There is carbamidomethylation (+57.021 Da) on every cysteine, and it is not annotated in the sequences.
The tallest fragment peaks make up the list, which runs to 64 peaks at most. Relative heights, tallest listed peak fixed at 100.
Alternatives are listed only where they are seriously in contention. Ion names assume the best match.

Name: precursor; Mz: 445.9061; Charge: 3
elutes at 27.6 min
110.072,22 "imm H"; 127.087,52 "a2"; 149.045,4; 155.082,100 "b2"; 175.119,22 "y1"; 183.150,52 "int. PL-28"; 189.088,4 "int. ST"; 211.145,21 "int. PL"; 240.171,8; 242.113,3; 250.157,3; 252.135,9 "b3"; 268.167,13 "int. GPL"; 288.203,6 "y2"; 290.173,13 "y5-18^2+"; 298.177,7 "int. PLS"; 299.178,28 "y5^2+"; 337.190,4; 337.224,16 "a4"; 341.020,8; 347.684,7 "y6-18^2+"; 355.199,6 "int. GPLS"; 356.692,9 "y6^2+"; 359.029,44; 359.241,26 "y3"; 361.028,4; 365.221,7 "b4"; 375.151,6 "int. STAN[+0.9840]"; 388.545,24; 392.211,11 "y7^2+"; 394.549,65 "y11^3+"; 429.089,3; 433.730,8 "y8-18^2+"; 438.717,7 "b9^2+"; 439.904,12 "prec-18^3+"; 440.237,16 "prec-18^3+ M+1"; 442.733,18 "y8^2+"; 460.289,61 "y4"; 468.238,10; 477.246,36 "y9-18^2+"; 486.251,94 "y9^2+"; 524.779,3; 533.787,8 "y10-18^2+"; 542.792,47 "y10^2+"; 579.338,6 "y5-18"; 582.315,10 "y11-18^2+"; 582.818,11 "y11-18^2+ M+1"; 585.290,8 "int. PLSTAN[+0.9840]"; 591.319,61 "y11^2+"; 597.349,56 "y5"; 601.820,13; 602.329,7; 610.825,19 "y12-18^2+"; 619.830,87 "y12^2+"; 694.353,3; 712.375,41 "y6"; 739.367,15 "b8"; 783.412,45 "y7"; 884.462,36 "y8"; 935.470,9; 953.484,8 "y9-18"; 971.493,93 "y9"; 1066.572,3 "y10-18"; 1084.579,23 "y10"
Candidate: PGPLSTAN[+0.9840]HTALR - confident, 99%
PTMs: deamidation on N8; Formula: C57H94N18O19; Theoretical neutral mass: 1334.6943 Da; Protein: Beta-1,4-galactosyltransferase 3 (B4GALT3, O60512); Measured neutral mass: 1334.696 Da; Stretches of unproven order: none

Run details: The sample comes from Homo sapiens. The enzyme used for digestion was trypsin. Ions fragmented via HCD.